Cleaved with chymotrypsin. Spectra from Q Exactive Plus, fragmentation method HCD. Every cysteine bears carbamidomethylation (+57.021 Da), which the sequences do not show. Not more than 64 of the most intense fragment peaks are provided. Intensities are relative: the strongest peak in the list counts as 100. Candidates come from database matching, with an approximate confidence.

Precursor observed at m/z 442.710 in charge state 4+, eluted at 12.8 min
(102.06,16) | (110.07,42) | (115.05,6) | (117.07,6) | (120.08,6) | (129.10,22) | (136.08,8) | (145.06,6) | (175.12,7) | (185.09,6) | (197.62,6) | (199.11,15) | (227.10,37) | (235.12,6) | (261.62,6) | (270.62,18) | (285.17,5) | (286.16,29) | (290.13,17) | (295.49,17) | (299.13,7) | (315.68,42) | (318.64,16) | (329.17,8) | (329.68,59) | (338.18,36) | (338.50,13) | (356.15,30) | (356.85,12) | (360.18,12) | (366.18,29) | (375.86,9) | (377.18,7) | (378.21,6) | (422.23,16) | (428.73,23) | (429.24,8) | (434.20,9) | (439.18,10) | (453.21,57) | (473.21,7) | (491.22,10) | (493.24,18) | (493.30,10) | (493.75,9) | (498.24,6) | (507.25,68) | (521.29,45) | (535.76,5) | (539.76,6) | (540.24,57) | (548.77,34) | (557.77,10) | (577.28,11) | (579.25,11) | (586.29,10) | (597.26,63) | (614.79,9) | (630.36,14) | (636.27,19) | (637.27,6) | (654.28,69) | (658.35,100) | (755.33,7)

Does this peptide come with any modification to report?
No reportable modification.

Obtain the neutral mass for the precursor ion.
Applying (m/z − 1.00728) × 4 yields 1766.811 Da.

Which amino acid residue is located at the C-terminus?
Tyrosine (Y)

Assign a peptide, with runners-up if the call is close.
RQHVHPEETGGSDRY - near certain

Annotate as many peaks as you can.
338.18 [y2], 453.21 [y3], 540.24 [y4], 270.62 [y4++], 597.26 [y5], 299.13 [y5++], 654.28 [y6], 755.33 [y7], 285.17 [b2], 422.23 [b3], 521.29 [b4], 658.35 [b5], 329.68 [b5++], 295.49 [b7+++], 507.25 [b8++], 338.50 [b8+++], 557.77 [b9++], 586.29 [b10++], 614.79 [b11++], 261.62 [y4-H2O++], 579.25 [y5-H2O], 290.13 [y5-H2O++], 636.27 [y6-H2O], 318.64 [y6-H2O++], 498.24 [b8-H2O++], 548.77 [b9-H2O++], 577.28 [b10-H2O++], 493.30 [a4], 630.36 [a5], 115.05 [internal GG], 117.07 [internal GS-CO], 145.06 [internal GS], 199.11 [internal PE-CO], 227.10 [internal PE], 235.12 [internal HP], 356.15 [internal PEE], 102.06 [immonium E], 110.07 [immonium H], 136.08 [immonium Y]

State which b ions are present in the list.
b2, b3, b4, b5, b7, b8, b9, b10 and b11.

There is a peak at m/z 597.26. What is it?
Identity of m/z 597.26: y5 - the last 5 residues (GSDRY), charge 1+.